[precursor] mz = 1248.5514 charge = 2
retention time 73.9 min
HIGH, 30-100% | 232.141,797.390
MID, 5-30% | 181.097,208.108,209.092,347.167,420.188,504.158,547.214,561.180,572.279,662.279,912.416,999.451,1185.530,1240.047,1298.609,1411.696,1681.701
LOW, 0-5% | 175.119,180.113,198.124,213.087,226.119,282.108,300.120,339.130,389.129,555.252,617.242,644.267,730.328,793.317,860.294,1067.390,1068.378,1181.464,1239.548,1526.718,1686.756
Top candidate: QPPDSGPMC[Carbamidomethyl]DLLWSDPQPQN[Deamidated]GR [99%]
PTMs: carbamidomethylation on C9 and deamidation on N20; Mass error: +1.5 ppm; Taxon: Homo sapiens
Fragment matches:
175.119	y1
198.124	a2
208.108	b2-H2O
209.092	b2-NH3
213.087	internal PD
226.119	b2
232.141	y2
282.108	internal PDS-H2O
300.120	internal PDS
347.167	y3
389.129	internal PMC[Carbamidomethyl]
420.188	b4-H2O
504.158	internal PMC[Carbamidomethyl]D
555.252	y5-NH3
572.279	y5
617.242	internal PMC[Carbamidomethyl]DL
662.279	b7-NH3
730.328	internal PMC[Carbamidomethyl]DLL
793.317	b8-NH3
797.390	y7
912.416	y8
999.451	y9
1067.390	b10-H2O
1068.378	b10-NH3
1181.464	b11-NH3
1185.530	y10
1239.548	parent-H2O^2
1240.047	parent-NH3^2
1298.609	y11
1411.696	y12
1526.718	y13
1681.701	b15-H2O
1686.756	y14

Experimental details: Taxonomy: Homo sapiens. Conditions of this sample: clinical group: histologically normal; time: adult; material: frontal cortex; extract: basic reversed-phase peptide fractionation; method: basic reversed-phase fractionation, LTQ Orbitrap Elite; fraction: 08. The peptides result from digestion with trypsin. The spectra were recorded with HCD fragmentation.